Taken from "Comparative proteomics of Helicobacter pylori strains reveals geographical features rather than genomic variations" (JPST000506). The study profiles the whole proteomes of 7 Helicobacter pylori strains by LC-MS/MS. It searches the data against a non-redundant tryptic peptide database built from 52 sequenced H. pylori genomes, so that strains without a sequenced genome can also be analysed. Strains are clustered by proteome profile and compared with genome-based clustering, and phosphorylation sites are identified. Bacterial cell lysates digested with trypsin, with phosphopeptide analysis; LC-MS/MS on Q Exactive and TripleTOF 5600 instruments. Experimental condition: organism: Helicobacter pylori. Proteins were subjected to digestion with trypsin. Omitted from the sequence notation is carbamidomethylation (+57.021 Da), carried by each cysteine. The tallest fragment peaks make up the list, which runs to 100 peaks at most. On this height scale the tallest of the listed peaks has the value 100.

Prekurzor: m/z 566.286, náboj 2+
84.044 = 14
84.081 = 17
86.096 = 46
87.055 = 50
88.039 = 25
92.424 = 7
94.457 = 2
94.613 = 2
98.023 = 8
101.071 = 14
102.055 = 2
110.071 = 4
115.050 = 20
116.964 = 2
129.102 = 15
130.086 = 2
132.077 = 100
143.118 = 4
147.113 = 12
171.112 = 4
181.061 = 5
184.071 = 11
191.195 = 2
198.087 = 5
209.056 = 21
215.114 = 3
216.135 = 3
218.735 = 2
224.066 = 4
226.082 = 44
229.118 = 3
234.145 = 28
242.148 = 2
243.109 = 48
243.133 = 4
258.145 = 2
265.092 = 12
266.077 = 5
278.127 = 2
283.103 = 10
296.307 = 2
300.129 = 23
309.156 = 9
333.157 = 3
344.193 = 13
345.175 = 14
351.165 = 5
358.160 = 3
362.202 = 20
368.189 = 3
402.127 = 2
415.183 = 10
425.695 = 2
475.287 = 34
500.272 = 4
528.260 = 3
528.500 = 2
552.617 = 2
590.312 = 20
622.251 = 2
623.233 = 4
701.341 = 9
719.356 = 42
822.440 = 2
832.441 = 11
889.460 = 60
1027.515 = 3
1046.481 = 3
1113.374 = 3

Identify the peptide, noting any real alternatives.
  NQGIEDIQSK [99%]

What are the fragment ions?
- y1, 147.113
- y2, 234.145
- y3, 362.202
- y4, 475.287
- y5, 590.312
- y6, 719.356
- y7, 832.441
- y8, 889.460
- b2, 243.109
- b3, 300.129
- y1-H2O, 129.102
- y1-NH3, 130.086
- y2-H2O, 216.135
- y3-H2O, 344.193
- y3-NH3, 345.175
- y6-H2O, 701.341
- b2-NH3, 226.082
- b3-NH3, 283.103
- a1, 87.055
- a2, 215.114
- internal GI-CO, 143.118
- internal GI, 171.112
- internal DI, 229.118
- internal IQ, 242.148
- internal IE, 243.133
- internal IED, 358.160
- internal GIED, 415.183
- immonium E-H2O, 84.044
- immonium K-NH3, 84.081
- immonium L/I, 86.096
- immonium D, 88.039
- immonium Q, 101.071
- immonium E, 102.055

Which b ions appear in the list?
b2 and b3.

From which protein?
ATP synthase gamma chain (atpG, P56082, Helicobacter pylori), residues 62 to 71.